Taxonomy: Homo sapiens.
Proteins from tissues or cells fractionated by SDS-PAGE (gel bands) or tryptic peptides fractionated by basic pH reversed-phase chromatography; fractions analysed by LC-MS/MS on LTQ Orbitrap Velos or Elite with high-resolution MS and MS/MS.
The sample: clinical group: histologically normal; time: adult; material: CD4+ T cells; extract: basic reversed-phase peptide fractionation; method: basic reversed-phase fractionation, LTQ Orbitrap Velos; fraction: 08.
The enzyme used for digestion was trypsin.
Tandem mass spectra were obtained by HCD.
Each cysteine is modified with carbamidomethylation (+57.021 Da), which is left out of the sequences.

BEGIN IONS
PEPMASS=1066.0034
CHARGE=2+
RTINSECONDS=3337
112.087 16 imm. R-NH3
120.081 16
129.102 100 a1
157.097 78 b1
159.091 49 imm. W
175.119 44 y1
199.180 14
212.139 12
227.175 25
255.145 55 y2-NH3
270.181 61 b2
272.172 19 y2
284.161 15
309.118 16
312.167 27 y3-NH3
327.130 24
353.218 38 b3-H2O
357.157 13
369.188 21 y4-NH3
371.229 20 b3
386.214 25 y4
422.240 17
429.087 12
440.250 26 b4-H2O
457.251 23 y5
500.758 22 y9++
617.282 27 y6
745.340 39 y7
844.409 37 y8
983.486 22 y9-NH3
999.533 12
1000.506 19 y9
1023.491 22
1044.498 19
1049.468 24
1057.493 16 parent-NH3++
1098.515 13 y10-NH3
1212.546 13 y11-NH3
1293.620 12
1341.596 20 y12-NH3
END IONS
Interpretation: [Carbamyl]-ILTSWEENDRVQCAGGPR (near certain, 99%)
Monoisotopic mass: 2129.9913 Da; Explained intensity: 77%; From protein: Serine/threonine-protein phosphatase 6 regulatory subunit 1 (PPP6R1, Q9UPN7); Neutral mass: 2129.992 Da; Order not fixed by the main ion series: S4-D9